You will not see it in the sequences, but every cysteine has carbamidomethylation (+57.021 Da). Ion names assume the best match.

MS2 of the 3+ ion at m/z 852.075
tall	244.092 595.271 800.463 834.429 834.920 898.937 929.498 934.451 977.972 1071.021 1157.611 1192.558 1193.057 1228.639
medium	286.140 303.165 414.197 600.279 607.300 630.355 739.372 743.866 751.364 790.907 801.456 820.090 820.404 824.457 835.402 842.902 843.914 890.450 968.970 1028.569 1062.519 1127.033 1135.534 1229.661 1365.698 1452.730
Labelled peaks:
- 244.092: DQ internal
- 286.140: b3
- 414.197: b4
- 600.279: b5
- 630.355: y5
- 790.907: y15^2+
- 800.463: y7
- 834.429: y16^2+
- 898.937: y17^2+
- 929.498: y8
- 934.451: y18^2+
- 968.970: y19-H2O^2+
- 977.972: y19^2+
- 1028.569: y9
- 1062.519: y20-NH3^2+
- 1071.021: y20^2+
- 1157.611: y10
- 1192.558: y22^2+
- 1193.057: y22^2+ isotope
- 1228.639: y11
- 1365.698: y12
- 1452.730: y13
Best hit: AVDQWSAESGASHAEVEGLVEQVR
Conf.: 0.99
Formula: C108H168N32O40
Share of listed intensity explained: 69%
Bonds covered: 16 of 23
Species: Cricetulus griseus
Stretches of unproven order: A1-V2, G10-A11, G18-L19, V20-R24

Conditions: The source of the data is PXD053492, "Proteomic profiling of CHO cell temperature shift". The sample is from Cricetulus griseus. Recorded for this sample: strain: CHO-K1 (monoclonal antibody producing); material: cells; medium: SFM-II; treatment: temperature shift to 31 °C. The protease used was trypsin. Peptides were fragmented with HCD and the spectra were recorded on Orbitrap Eclipse.